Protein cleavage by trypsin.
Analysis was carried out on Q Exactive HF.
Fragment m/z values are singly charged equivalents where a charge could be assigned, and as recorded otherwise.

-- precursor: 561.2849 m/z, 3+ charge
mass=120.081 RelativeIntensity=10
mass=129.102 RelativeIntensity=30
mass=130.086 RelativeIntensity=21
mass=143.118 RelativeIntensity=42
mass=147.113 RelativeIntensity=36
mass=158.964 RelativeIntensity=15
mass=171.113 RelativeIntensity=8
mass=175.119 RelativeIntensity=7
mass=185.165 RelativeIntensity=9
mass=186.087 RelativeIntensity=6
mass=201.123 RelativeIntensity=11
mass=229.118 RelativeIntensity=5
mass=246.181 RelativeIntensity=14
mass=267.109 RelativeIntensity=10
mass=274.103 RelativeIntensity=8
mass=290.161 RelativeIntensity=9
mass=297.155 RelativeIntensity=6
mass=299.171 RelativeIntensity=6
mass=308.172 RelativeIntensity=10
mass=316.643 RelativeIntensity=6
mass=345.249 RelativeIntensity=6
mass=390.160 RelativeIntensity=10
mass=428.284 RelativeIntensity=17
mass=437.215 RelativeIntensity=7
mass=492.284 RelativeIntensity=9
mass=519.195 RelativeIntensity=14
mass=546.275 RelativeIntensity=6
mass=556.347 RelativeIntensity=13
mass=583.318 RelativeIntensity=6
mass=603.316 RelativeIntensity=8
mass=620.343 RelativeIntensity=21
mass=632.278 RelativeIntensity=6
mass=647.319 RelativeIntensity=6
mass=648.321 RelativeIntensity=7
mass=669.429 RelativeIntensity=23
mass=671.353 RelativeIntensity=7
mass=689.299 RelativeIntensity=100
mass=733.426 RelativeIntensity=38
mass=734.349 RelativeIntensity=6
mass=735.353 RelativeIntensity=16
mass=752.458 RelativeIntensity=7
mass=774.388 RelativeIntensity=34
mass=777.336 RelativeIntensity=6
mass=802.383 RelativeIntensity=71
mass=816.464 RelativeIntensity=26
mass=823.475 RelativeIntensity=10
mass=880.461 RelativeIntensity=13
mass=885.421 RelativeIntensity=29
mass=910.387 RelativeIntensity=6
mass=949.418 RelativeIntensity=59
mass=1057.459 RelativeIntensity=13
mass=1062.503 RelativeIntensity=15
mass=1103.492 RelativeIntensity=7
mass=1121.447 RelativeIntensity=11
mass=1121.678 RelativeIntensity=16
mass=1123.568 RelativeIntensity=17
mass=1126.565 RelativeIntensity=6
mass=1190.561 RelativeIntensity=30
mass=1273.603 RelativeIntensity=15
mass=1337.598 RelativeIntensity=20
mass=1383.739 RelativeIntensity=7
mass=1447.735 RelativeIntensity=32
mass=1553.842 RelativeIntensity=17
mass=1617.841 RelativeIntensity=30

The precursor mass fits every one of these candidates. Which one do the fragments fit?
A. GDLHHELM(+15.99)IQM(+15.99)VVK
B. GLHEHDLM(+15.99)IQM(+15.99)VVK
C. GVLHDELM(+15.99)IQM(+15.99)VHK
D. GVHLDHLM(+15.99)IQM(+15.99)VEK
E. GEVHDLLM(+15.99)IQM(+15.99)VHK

Best fit: B

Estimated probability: 99%
Matched peaks:
129.102	y1-H2O
130.086	y1-NH3
143.118	a2
147.113	y1
171.113	b2
201.123	internal DL-CO
229.118	internal DL
246.181	y2
267.109	internal HE
290.161	b3-H2O
308.172	b3
345.249	y3
428.284	y4-CH4SO
437.215	b4
492.284	y4
519.195	internal HEHD
546.275	y9-NH3 2+
556.347	y5-CH4SO
603.316	y5-NH3
620.343	y5
669.429	y6-CH4SO
689.299	b6
733.426	y6
774.388	a7
802.383	b7
816.464	y7-CH4SO
880.461	y7
885.421	b8-CH4SO
949.418	b8
1062.503	b9
1126.565	b10-CH4SO
1190.561	b10
1273.603	b11-CH4SO
1337.598	b11
1447.735	y12-CH4SO